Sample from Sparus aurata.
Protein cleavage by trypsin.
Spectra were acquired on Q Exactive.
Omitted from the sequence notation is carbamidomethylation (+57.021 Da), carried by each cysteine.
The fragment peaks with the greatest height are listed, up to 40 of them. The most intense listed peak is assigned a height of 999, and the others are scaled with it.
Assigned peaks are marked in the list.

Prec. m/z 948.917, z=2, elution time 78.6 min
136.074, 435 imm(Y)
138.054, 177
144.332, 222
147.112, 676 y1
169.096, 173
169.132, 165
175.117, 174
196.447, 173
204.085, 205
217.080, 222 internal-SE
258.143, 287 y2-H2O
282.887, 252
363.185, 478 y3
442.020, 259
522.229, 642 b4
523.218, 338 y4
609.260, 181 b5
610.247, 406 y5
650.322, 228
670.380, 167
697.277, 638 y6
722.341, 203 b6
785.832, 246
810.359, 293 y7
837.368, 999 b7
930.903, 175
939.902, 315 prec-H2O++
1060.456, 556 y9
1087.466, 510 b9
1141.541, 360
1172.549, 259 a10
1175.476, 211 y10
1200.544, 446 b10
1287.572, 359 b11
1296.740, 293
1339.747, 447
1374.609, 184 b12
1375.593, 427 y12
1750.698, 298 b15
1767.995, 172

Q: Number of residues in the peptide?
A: The peptide is 16 residues long.

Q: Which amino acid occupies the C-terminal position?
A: Lysine, written K.

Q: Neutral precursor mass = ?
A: Take the m/z, subtract 1.00728, multiply what remains by 2, and you get 1895.819 Da.

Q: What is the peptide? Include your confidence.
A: {"SRYDSIDSYLSSCSEK": 0.99}

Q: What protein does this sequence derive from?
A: Glutamate--cysteine ligase (GCLC, A0A671YMG1), residues 328 to 343.

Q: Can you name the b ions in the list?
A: b4, b5, b6, b7, b9, b10, b11, b12 and b15.

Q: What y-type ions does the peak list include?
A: y1, y3, y4, y5, y6, y7, y9, y10 and y12.